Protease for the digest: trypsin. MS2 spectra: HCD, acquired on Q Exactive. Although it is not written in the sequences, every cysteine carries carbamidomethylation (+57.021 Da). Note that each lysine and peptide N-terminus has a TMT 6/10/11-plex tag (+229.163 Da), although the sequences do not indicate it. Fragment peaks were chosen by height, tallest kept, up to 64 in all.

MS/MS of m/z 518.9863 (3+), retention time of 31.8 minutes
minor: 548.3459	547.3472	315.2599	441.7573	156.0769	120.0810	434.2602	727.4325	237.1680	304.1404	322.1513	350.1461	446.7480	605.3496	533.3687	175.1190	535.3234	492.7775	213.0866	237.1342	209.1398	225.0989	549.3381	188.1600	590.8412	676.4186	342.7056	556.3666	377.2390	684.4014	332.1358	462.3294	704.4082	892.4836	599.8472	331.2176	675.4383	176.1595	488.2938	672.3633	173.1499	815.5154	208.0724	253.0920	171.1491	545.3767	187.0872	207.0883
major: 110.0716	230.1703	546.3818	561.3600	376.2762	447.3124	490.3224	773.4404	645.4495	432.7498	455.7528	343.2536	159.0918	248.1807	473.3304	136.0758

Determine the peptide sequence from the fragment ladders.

Neutral mass 1553.937 Da (precursor m/z 518.9863, 3+).

y ladder, starting at 19.018 for water plus a proton, read from the C-terminus:
y1 376.2762: +357.2584 = K(+229.16)
y2 447.3124: +71.0362 = A
y3 546.3818: +99.0694 = V
y4 645.4495: +99.0677 = V
The gap from the last y ion to the whole peptide (MH+) is 909.49, which corresponds to a stretch of undetermined residues

Beginning at a proton (1.007), read the b ions from the N-terminus:
b1 343.2536: +342.2463 = L/I with the terminal +229.16
b2 490.3224: +147.0688 = F
b3 561.3600: +71.0376 = A
b5 773.4404: +212.0804 = possibly D + P

Joining the ladders at b 773.4404 and y 645.4495: 137.06 = H

That gives LFA(212.0804 Da)HVVAK; these steps do not settle the rest. I and L are not distinguished.

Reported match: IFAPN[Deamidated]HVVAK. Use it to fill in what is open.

212.0804 = PN[Deamidated] (calculated 212.080)
The whole peptide comes to 1553.934 Da, against 1553.937 measured.

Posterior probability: 0.98
Interpreted peaks:
m/z 110.07: imm(H)
m/z 120.08: imm(F)
m/z 209.14: int HV-CO
m/z 213.09: int PN[Deamidated]
m/z 225.10: int N[Deamidated]H-CO
m/z 230.17: whole tag
m/z 237.13: int HV
m/z 253.09: int N[Deamidated]H
m/z 315.26: a1
m/z 343.25: b1
m/z 350.15: int PN[Deamidated]H
m/z 376.28: y1
m/z 446.75: b6-H2O(2+)
m/z 447.31: y2
m/z 455.75: b6(2+)
m/z 462.33: a2
m/z 490.32: b2
m/z 533.37: a3
m/z 546.38: y3
m/z 561.36: b3
m/z 645.45: y4
m/z 773.44: b5
m/z 892.48: b6-H2O